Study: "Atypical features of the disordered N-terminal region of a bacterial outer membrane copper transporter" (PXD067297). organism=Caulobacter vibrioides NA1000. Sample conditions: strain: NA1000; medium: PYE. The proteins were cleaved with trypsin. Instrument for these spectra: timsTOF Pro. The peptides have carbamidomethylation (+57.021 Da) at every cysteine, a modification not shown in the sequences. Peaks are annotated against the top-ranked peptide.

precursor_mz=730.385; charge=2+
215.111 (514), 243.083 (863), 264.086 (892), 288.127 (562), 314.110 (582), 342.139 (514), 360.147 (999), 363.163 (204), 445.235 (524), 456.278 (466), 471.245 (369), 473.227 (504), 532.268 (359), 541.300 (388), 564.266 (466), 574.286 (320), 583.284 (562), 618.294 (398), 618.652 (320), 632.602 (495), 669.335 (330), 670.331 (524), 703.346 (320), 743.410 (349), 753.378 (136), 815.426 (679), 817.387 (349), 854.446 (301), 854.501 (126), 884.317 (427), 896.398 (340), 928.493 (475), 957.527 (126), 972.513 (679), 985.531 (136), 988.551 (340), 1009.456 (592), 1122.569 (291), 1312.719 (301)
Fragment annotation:
  532.27 y5
  360.15 b4
  473.23 b5 +I
  574.29 b6 +T
  815.43 b8 +QI
  928.49 b9 +I
  985.53 b10 +G
  1312.72 b13 +VID
  342.14 b4-H2O
  456.28 int(ITQI)
Peptide: SSGQITQIIGVIDE
Match confidence: almost certain
Modifications: none
Formula: C62H106N16O24
Calculated mass: 1458.7566 Da
Backbone bonds with an ion: 7 of 13
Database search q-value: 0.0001
Residues whose order the peaks leave open: S1-Q4, Q7-I8, V11-D13